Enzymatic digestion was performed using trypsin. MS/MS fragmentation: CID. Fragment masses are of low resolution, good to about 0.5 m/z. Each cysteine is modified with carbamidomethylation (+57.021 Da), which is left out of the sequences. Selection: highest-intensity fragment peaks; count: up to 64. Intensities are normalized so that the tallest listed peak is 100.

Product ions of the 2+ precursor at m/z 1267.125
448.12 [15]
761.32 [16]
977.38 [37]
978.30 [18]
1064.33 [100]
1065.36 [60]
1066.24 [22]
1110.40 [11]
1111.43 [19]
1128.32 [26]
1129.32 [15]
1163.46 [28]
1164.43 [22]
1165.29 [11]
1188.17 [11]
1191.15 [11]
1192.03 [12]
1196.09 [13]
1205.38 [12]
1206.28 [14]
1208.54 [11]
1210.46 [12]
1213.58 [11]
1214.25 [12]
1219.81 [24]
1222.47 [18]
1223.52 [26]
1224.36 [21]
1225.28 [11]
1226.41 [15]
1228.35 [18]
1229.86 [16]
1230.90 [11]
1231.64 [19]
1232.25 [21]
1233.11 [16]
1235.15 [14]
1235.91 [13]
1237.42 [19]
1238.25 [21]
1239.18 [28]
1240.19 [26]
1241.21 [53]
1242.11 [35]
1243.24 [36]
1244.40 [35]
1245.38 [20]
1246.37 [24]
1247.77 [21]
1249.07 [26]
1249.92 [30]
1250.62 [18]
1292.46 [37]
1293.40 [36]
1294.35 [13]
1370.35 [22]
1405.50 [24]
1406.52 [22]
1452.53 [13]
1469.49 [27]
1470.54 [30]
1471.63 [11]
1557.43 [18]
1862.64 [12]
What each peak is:
* 448.12 = y4
* 761.32 = y7
* 977.38 = y9
* 1064.33 = y10
* 1163.46 = y11
* 1292.46 = y12
* 1405.50 = y13
* 1128.32 = b10
* 1241.21 = b11
* 1370.35 = b12
* 1469.49 = b13
* 1110.40 = b10-H2O
* 1111.43 = b10-NH3
* 1223.52 = b11-H2O
* 1452.53 = b13-NH3
* 978.30 = y9 iso1
* 1065.36 = y10 iso1
* 1129.32 = b10 iso1
* 1164.43 = y11 iso1
* 1224.36 = b11-H2O iso1
* 1242.11 = b11 iso1
* 1293.40 = y12 iso1
* 1406.52 = y13 iso1
* 1470.54 = b13 iso1
Peptide: NLDETVLDEVIEVSSEEAIETAK [0.90]
Mods: none; Molecular formula: C107H177N25O45; Matched intensity: 50%; Bonds covered: 7 of 22; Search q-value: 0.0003; Measured neutral mass: 2532.235 Da; Order not fixed by the main ion series: N1-V10, S15-E16, E17-I19, E20-K23